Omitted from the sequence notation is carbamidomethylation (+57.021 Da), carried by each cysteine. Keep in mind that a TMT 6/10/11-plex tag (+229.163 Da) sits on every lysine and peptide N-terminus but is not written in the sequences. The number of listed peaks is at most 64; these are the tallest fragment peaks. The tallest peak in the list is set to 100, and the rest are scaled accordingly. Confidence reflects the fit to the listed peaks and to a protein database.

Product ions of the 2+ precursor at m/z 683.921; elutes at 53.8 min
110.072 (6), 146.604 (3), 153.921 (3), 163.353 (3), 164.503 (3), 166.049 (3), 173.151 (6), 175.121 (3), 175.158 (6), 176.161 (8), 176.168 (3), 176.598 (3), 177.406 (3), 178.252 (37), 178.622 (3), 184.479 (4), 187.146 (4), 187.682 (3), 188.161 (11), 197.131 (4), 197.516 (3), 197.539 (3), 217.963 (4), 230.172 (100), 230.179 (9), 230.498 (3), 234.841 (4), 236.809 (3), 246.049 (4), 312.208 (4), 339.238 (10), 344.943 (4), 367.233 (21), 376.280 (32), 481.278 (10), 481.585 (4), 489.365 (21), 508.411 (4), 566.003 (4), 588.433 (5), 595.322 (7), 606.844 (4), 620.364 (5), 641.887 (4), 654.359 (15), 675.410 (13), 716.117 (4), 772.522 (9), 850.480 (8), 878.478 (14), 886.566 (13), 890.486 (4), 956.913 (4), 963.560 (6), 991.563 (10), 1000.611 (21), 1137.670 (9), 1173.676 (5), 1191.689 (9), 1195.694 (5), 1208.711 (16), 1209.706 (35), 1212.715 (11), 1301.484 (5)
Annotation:
mz,ion
110.072,immonium H
230.172,whole tag
339.238,a1
367.233,b1
376.280,y1
481.278,b2
489.365,y2
588.433,y3
595.322,b3
675.410,p-NH3²⁺
772.522,y5
850.480,a6
878.478,b6
886.566,y6
991.563,b7
1000.611,y7
First choice: HNNSPVLK (confidence 99%)
Mods: only the fixed ones; Calculated mass: 1365.8134 Da; Backbone bonds with an ion: 6 of 7; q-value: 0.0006; Protein's organism: Desulfitobacterium hafniense; Precursor neutral mass: 1365.827 Da

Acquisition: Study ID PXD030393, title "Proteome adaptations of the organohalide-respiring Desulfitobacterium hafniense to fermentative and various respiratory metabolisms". Sample organism: Desulfitobacterium hafniense DCB-2. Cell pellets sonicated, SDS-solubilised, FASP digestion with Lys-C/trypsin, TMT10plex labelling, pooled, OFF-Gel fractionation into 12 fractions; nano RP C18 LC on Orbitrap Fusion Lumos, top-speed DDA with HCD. Conditions of this sample: strain: DCB-2; material: cells; extract: OFF-Gel peptide fraction; fraction: 12. Digestion enzyme: trypsin. Setup: Orbitrap Fusion Lumos, HCD.